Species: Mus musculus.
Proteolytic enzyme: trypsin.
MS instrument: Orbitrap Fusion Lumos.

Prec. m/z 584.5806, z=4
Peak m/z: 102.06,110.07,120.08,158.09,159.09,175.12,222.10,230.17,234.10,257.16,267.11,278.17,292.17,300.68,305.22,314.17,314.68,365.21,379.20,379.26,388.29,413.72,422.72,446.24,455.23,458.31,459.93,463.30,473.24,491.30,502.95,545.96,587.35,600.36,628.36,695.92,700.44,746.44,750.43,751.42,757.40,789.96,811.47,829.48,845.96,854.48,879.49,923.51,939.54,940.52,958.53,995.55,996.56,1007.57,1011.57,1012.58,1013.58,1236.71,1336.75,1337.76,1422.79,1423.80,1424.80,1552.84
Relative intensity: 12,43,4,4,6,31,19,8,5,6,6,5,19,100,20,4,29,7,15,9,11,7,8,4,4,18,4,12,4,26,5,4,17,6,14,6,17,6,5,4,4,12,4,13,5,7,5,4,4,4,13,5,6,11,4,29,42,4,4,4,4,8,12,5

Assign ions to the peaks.
y1: 175.12
y4: 458.31
y5: 587.35
y6: 700.44
y7: 829.48
y8: 958.53
y9^2: 695.92
y10^2: 746.44
y11^2: 789.96
y12^2: 854.48
b1: 491.30
b2: 628.36
b2^2: 314.68
b3: 757.40
b3^2: 379.20
b4^2: 422.72
b6^3: 459.93
b7^3: 502.95
b8^3: 545.96
y1-NH3: 158.09
y2-NH3: 257.16
y7-H2O: 811.47
y8-H2O: 940.52
y12-NH3^2: 845.96
b4-H2O^2: 413.72
a1: 463.30
a2: 600.36
int(HE): 267.11
int(LEA): 314.17
int(ESTK(tmtpro)): 750.43
imm(E): 102.06
imm(H): 110.07
imm(W): 159.09
tag ion: 305.22

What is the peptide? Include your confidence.
(tmtpro)-WHESTK(tmtpro)EELEALVR - very strong, 99%

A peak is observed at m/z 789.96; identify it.
The signal at m/z 789.96 corresponds to y11^2, namely the last 11 residues (STKEELEALVR), charge 2+.